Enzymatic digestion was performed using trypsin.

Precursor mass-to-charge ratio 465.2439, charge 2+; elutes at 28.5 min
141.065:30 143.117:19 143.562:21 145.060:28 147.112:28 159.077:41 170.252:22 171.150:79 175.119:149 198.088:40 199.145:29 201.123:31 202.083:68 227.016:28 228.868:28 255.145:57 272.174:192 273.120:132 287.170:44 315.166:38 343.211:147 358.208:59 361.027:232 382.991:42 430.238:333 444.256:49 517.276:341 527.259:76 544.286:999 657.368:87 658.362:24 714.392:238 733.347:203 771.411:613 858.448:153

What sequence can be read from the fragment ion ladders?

With a charge of 2+, the precursor at m/z 465.2439 amounts to 928.473 Da as a neutral molecule.

With water plus a proton (19.018) as the starting point, the y ladder from the C-terminus reads:
y1 175.119: +156.101 = R
y2 272.174: +97.055 = P
y3 343.211: +71.037 = A
y4 430.238: +87.027 = S
y5 544.286: +114.048 = N
y6 657.368: +113.082 = L/I
y7 714.392: +57.024 = G
y8 771.411: +57.019 = G
y9 858.448: +87.037 = S
From the last y ion to the intact peptide (MH+): 71.03 = A

b ions read from the N-terminal end; the starting point is a proton (1.007):
b2 159.077: +158.070 = a gap (could be A + S, or G + T, in either order)
b 273.120: +114.043 = a mass that would fit N, or G + G

The matched peptide reads ASGGINSAPR and has a calculated mass of 928.473 Da. The steps do not tell L from I, so the letters chosen there are not shown by the ladders.

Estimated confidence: 0.99
Fragment assignments:
141.065 → b(2)-H2O
145.060 → int. SG
159.077 → b(2)
175.119 → y(1)
198.088 → b(3)-H2O
202.083 → int. NS
255.145 → y(2)-NH3
272.174 → y(2)
273.120 → b(4)
315.166 → int. INS
343.211 → y(3)
430.238 → y(4)
527.259 → y(5)-NH3
544.286 → y(5)
657.368 → y(6)
714.392 → y(7)
771.411 → y(8)
858.448 → y(9)